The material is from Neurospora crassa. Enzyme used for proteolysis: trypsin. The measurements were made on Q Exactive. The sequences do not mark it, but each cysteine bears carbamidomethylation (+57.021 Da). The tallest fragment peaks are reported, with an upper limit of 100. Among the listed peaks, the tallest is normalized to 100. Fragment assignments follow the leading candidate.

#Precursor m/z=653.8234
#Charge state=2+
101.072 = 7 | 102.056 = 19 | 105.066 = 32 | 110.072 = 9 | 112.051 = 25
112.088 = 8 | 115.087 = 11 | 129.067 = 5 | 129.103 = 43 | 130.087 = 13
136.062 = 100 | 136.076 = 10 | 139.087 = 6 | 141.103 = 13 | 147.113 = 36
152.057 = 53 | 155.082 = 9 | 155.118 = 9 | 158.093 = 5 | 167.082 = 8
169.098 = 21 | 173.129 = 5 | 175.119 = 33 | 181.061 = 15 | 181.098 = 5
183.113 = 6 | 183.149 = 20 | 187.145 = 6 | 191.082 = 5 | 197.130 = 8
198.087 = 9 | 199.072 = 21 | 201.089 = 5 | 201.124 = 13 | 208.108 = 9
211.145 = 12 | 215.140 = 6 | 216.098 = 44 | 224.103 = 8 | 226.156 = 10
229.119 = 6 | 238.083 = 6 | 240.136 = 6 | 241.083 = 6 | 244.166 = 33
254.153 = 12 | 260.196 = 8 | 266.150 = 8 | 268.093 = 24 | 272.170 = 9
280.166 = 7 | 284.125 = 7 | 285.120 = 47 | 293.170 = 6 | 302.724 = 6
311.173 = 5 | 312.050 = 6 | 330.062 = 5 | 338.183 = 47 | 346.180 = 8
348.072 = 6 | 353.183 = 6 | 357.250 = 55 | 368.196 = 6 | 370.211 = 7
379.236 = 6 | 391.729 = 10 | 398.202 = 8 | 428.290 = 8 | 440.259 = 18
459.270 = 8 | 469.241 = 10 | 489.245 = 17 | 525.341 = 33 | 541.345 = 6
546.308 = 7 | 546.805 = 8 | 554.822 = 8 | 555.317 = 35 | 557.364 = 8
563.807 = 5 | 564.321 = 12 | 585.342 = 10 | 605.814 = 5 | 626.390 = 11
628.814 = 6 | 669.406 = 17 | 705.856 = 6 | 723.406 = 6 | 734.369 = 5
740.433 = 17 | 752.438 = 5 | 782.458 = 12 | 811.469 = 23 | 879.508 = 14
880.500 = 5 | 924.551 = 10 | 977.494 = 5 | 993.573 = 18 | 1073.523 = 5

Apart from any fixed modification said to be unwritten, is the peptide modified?
Yes, this peptide has phosphorylation on S3.

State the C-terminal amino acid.
Lysine, i.e. K.

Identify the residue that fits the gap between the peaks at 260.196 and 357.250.
The spacing comes out at 97.054. That corresponds to proline (P), residue mass 97.053.

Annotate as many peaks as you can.
101.07 is Imm-Q, 129.10 is y_1-H2O, 130.09 is y_1-NH3, 147.11 is y_1, 198.09 is b_2-H2O, 199.07 is b_2-NH3, 216.10 is b_2, 260.20 is y_2, 266.15 is int. PAP, 285.12 is b_3-H3PO4, 357.25 is y_3, 379.24 is int. PAPI, 398.20 is b_4-H3PO4, 428.29 is y_4, 469.24 is b_5-H3PO4, 525.34 is y_5, 626.39 is y_6, 723.41 is y_7-NH3, 740.43 is y_7, 811.47 is y_8, 924.55 is y_9, 993.57 is y_10-H3PO4

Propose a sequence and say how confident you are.
SQS[Phospho]LANTPAPIK
Estimated probability: 99%
Other possibilities: none found

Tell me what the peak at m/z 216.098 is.
That's b_2 at m/z 216.098, in other words the first 2 residues (SQ), charge 1+.

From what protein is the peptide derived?
DUF7603 domain-containing protein (NCU02049, Q7SF29), residues 148 to 159.

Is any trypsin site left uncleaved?
None present.